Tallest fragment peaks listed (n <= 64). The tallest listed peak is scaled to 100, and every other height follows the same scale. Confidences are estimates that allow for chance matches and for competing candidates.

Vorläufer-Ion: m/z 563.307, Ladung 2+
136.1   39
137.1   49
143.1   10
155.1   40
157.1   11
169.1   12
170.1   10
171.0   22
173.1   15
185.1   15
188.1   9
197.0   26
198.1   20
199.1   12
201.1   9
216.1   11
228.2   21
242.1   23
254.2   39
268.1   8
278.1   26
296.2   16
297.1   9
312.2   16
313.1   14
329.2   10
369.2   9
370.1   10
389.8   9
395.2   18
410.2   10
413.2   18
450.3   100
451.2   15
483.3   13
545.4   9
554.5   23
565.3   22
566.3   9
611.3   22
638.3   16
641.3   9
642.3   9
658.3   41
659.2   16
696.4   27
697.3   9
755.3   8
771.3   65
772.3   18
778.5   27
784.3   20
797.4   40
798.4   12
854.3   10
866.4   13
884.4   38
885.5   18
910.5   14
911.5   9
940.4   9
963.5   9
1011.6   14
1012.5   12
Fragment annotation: 450.3 -> y4, 137.1 -> y1-H2O, 658.3 -> b6-H2O, 155.1 -> y1, 797.4 -> y7, 254.2 -> y2, 696.4 -> y6, 554.5 -> prec-H2O^2, 565.3 -> y5, 413.2 -> b4-NH3, 312.2 -> b3-NH3, 451.2 -> y4+i, 910.5 -> y8, 798.4 -> y7+i, 216.1 -> b2, 854.3 -> b8-H2O, 329.2 -> b3, 697.3 -> y6+i, 188.1 -> a2, 911.5 -> y8+i, 566.3 -> y5+i, 755.3 -> b7-H2O
Peptide: QSLTMDPVVK[+8.0142] [confident]
Chemical formula: C42[13C]6H84N10[15N]2O16S
Calculated mass: 1124.5991 Da
Intensity explained: 43%
Protein: Heat shock 70 kDa protein 4 (HSPA4, P34932)
Protein positions: 755-764
Protein's organism: Homo sapiens
Precursor neutral mass: 1124.599 Da

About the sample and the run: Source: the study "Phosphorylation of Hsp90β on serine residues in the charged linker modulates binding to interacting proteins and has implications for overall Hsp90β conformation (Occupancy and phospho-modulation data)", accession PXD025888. Species of origin: Homo sapiens. Data acquired on Orbitrap Fusion. Low-resolution MS/MS; allow 0.5 m/z on fragment masses.